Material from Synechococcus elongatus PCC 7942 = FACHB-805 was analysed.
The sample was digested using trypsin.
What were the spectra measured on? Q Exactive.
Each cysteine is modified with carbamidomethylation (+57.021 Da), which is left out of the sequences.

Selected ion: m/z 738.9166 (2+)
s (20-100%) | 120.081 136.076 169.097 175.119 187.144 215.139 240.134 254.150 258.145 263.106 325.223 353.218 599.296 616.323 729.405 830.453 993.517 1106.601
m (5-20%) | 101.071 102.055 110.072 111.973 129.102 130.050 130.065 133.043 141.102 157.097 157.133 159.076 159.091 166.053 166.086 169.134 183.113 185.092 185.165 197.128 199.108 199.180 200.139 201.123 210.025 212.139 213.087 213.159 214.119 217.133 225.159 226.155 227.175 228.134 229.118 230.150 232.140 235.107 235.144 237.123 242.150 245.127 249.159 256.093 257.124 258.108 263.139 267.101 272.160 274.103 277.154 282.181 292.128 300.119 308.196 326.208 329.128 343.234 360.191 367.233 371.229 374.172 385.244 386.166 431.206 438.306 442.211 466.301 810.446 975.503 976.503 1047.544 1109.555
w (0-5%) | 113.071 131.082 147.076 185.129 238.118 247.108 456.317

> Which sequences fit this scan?
VGTLLYTLPACLR
Estimated probability: 0.99
Other candidates: none close

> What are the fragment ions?
y(1) (175.119), y(5) (616.323), y(6) (729.405), y(7) (830.453), y(8) (993.517), y(9) (1106.601), b(2) (157.097), b(3) (258.145), b(4) (371.229), y(3)-NH3 (431.206), y(5)-NH3 (599.296), y(8)-H2O (975.503), b(3)-H2O (240.134), b(4)-H2O (353.218), b(5)-H2O (466.301), a(2) (129.102), a(3) (230.150), a(4) (343.234), int GT-CO (131.082), int PA-CO (141.102), int GT (159.076), int PA (169.097), int TL-CO (187.144), int TL-H2O (197.128), int LL-CO (199.180), int TL (215.139), int LL (227.175), int LY-CO (249.159), int GTL-H2O (254.150), int GTL (272.160), int LY (277.154), int LPA (282.181), int PAC (329.128), int GTLL (385.244), int LPAC (442.211), Imm-C(cam) (133.043), Imm-Y (136.076)

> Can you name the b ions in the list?
b2, b3 and b4.

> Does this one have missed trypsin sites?
No site was missed.

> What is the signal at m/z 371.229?
The ion b(4) gives the peak at m/z 371.229; it corresponds to the first 4 residues (VGTL), charge 1+.